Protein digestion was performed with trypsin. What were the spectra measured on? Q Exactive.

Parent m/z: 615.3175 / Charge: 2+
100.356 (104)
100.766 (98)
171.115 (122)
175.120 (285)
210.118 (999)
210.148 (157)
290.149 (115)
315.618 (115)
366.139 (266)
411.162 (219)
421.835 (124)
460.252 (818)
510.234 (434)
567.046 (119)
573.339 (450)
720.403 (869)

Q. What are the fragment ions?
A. 175.120 y1+ +R | 290.149 y2+ +D | 460.252 y4+ +GI | 573.339 y5+ +I | 720.403 y6+ +F | 411.162 b4+ | 510.234 b5+ +V | 171.115 IG internal

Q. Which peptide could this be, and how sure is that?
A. (pyro)-QNANVFIGIDR (prob. 99%)

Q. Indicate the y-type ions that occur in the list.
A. y1, y2, y4, y5 and y6.

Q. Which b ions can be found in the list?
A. b4 and b5.